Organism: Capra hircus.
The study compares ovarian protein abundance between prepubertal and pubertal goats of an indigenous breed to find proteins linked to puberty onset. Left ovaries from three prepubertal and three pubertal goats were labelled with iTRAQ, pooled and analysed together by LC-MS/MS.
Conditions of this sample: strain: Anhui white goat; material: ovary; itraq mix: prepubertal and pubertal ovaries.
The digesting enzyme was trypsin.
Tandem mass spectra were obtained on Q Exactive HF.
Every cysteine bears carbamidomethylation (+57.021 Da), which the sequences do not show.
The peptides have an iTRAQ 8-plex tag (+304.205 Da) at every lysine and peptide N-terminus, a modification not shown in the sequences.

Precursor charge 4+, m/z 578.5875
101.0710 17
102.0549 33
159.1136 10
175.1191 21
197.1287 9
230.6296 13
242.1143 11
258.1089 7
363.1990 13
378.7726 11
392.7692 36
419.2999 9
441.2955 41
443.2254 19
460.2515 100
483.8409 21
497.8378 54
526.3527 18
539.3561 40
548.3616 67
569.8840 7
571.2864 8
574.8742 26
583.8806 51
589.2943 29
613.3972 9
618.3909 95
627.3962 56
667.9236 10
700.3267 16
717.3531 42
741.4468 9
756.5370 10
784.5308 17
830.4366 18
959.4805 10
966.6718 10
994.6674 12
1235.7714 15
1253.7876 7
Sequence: LRPIPITASVEIQEPSTR - very strong
Molecular formula: C95[13C]7H175N28[15N]O31; Calculated monoisotopic mass: 2310.3214 Da; Mass error: -0.2 ppm; Share of listed intensity explained: 90%; Cleavages seen: 13 of 17; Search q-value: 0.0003; Residues the ladder does not order: L1-I4, S16-T17
Peak labels:
- 101.0710: imm(Q)
- 102.0549: imm(E)
- 175.1191: y(1)
- 230.6296: y(4)^2
- 258.1089: int. QE
- 363.1990: y(3)
- 392.7692: b(4)^2
- 441.2955: b(5)^2
- 443.2254: y(4)-NH3
- 460.2515: y(4)
- 497.8378: b(6)^2
- 539.3561: b(7)-H2O^2
- 548.3616: b(7)^2
- 571.2864: y(5)-H2O
- 574.8742: b(8)-H2O^2
- 583.8806: b(8)^2
- 589.2943: y(5)
- 618.3909: b(9)-H2O^2
- 627.3962: b(9)^2
- 667.9236: b(10)-H2O^2
- 700.3267: y(6)-NH3
- 717.3531: y(6)
- 741.4468: b(11)^2
- 756.5370: a(4)
- 784.5308: b(4)
- 830.4366: y(7)
- 959.4805: y(8)
- 966.6718: a(6)
- 994.6674: b(6)
- 1235.7714: b(9)-H2O
- 1253.7876: b(9)